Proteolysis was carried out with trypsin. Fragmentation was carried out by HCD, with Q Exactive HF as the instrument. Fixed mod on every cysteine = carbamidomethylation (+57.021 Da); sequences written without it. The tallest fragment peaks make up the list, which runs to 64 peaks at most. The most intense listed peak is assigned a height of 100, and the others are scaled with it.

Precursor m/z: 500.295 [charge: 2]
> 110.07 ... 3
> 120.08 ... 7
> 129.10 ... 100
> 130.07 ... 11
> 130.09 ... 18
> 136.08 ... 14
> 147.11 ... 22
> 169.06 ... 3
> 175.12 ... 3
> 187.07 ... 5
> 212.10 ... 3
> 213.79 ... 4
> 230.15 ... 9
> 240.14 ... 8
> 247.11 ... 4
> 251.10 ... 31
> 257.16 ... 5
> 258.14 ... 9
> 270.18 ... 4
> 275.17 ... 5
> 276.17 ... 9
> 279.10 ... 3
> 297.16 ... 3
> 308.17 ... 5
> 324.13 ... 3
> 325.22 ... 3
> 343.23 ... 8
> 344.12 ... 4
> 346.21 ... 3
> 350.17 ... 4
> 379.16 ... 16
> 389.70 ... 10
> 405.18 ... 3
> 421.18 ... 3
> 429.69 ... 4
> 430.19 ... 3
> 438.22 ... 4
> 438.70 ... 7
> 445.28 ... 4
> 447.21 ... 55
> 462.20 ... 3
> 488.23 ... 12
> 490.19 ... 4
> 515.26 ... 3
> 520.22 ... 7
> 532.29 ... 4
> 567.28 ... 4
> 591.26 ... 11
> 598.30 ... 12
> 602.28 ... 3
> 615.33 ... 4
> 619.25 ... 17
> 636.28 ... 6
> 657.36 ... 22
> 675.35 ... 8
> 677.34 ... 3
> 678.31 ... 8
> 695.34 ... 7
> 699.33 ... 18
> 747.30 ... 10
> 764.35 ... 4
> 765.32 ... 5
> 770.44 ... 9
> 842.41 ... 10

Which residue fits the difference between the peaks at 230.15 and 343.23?
The residue mass of leucine or isoleucine (L/I) is 113.08, which matches the gap of 113.08.

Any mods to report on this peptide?
No reportable modification.

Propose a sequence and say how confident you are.
1. TKIPDGLQK | 99%

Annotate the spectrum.
y(1)-H2O = 129.10; y(1) = 147.11; y(6) = 657.36; y(1)-NH3 = 130.09; b(2) = 230.15; y(2)-NH3 = 258.14; y(7) = 770.44; b(3) = 343.23; y(2) = 275.17; y(2)-H2O = 257.16; y(4) = 445.28; b(3)-H2O = 325.22

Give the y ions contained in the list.
y1, y2, y4, y6 and y7.